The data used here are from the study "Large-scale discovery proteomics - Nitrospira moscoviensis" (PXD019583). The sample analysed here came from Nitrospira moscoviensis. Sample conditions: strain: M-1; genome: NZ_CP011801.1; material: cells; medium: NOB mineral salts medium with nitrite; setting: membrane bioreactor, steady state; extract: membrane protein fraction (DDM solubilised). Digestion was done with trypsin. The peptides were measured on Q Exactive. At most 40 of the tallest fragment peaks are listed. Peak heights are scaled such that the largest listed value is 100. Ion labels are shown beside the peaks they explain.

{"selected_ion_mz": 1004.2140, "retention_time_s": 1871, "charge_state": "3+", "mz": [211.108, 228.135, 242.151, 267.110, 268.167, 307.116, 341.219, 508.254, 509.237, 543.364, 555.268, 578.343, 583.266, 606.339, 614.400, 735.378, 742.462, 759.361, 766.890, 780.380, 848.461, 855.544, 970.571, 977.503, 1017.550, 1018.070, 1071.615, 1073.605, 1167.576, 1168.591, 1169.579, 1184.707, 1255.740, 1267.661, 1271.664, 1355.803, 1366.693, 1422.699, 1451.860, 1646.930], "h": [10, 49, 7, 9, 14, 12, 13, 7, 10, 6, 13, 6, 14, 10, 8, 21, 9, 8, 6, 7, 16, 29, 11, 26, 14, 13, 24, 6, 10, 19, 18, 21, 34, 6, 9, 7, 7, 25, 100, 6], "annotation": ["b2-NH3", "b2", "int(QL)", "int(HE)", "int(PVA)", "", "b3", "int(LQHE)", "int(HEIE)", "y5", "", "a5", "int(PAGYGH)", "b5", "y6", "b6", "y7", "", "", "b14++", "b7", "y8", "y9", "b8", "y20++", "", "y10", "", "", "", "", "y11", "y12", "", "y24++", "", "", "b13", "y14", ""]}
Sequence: VQLQHEIEPAGYGHPVALTDLQAAAILR
Conf.: very strong, 99%
Elemental formula: C135H216N38O40; Calculated monoisotopic mass: 3009.6036 Da; Precursor error: +5.5 ppm; Intensity explained: 80%; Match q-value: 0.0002; Order not shown by the fragments: V1-Q2, P9-G13, P15-V16, A24-R28